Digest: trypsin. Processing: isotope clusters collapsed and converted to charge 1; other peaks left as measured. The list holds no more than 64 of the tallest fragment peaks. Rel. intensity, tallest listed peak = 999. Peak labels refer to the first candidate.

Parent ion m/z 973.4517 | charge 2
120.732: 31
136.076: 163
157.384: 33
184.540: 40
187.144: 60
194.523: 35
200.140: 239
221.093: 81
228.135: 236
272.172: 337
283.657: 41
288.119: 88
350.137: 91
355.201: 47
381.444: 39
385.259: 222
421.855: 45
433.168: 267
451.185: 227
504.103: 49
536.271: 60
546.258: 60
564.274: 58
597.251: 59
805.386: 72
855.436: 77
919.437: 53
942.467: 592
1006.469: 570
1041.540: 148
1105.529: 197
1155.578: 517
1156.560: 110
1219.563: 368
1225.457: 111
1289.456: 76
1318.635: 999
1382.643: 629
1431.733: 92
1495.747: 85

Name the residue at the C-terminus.
R = arginine.

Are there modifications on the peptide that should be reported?
Yes - oxidation on M12.

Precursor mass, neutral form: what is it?
In daltons, 1944.889, from (m/z − 1.00728) × 2.

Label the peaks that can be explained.
272.172: y2 +PR, 385.259: y3 +I, 805.386: y7, 919.437: y8 +N, 1006.469: y9 +S, 1105.529: y10 +V, 1219.563: y11 +N, 1382.643: y12 +Y, 1495.747: y13 +I, 221.093: b2 +YG, 350.137: b3 +E, 451.185: b4 +T, 564.274: b5 +I, 855.436: y8-64, 942.467: y9-64, 1041.540: y10-64, 1155.578: y11-64, 1431.733: y13-64, 433.168: b4-18, 546.258: b5-18, 536.271: a5, 288.119: internal GET, 136.076: immonium Y

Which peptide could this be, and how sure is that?
1) YGETIYNVSNTM[Oxidation]GDIPR	secure

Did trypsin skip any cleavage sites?
Count: 0.

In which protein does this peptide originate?
SFRICE_013297 (SFRICE_013297, A0A2H1VHV1, Spodoptera frugiperda), residues 255 to 271; it is shared, with other genes numbering 2.

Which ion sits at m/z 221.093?
m/z 221.093: b2, the first 2 residues (YG), charge 1+.

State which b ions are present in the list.
b2, b3, b4 and b5.